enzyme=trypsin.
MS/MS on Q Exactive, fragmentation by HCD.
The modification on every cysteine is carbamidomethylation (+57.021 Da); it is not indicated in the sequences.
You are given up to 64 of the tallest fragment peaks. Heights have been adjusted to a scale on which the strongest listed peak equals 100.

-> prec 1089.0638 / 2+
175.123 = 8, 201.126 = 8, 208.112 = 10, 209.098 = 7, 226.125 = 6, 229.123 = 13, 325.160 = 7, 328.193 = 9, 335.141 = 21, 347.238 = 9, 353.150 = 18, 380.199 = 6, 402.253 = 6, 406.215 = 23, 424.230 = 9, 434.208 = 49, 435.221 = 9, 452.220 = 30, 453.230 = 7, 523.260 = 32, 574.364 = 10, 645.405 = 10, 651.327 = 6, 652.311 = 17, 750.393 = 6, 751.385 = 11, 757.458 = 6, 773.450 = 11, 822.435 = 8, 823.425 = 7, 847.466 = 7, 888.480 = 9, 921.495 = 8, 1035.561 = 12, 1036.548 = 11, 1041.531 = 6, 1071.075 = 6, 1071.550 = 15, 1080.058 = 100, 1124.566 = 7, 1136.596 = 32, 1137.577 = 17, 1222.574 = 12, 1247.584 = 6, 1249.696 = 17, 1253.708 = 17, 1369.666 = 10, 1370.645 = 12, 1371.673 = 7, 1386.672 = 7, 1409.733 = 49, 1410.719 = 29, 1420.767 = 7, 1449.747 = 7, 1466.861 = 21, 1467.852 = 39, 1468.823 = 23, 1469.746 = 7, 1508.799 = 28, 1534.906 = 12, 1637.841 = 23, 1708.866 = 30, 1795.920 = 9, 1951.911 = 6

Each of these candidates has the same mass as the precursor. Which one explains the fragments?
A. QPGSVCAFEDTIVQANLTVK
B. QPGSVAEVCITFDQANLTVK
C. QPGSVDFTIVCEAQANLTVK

Which one? B, QPGSVAEVCITFDQANLTVK. Matched b and y fragment ions: 4 for A, 11 for B and 4 for C.

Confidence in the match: confident, 99%
What each peak is: 201.126 -> int(TV) | 208.112 -> b(2)-H2O | 209.098 -> b(2)-NH3 | 226.125 -> b(2) | 229.123 -> int(EV) | 347.238 -> y(3) | 353.150 -> b(4)-NH3 | 452.220 -> b(5)-NH3 | 523.260 -> b(6)-NH3 | 574.364 -> y(5) | 645.405 -> y(6) | 651.327 -> b(7)-H2O | 652.311 -> b(7)-NH3 | 750.393 -> b(8)-H2O | 751.385 -> b(8)-NH3 | 773.450 -> y(7) | 888.480 -> y(8) | 1035.561 -> y(9) | 1041.531 -> b(10) | 1080.058 -> precursor-H2O 2+ | 1124.566 -> b(11)-H2O | 1136.596 -> y(10) | 1249.696 -> y(11) | 1386.672 -> b(13)-H2O | 1409.733 -> y(12) | 1508.799 -> y(13) | 1637.841 -> y(14) | 1708.866 -> y(15)